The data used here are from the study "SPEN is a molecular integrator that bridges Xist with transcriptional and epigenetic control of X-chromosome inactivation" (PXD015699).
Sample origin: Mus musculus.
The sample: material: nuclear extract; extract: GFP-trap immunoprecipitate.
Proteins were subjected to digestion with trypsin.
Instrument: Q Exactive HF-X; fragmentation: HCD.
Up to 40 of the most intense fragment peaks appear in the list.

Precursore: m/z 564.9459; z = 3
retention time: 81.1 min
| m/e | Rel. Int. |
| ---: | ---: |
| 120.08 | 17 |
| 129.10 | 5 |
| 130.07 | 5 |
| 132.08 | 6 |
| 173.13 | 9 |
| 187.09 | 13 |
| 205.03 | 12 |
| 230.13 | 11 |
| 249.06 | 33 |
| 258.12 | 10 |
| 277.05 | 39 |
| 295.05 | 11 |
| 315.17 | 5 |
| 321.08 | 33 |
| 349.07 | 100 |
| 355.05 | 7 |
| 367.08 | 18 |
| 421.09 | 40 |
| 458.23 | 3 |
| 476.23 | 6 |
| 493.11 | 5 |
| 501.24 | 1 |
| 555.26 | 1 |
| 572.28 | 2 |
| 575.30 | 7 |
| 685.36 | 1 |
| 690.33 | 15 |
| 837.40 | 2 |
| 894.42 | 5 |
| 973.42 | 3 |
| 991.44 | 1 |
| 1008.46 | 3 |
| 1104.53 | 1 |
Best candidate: AWSLNLNGFDVEEAK (very high, 99%)
Mods: none; Monoisotopic mass: 1691.8155 Da; Error: +0.2 ppm; Cleavages seen: 8 of 14; Protein match: Cell division cycle protein 20 homolog (Cdc20, Q9JJ66); Location: 115-129; Protein's organism: Mus musculus; Order taken from the database: A1-W2, S3-N5, E12-K15
Marked peaks:
mz,ion
120.08,Imm-F
129.10,y1-H2O+
230.13,a2+
258.12,b2+
458.23,y4-H2O+
476.23,y4+
555.26,b5-NH3+
572.28,b5+
575.30,y5+
685.36,b6+
690.33,y6+
837.40,y7+
894.42,y8+
991.44,y9-NH3+
1008.46,y9+
1104.53,y10-NH3+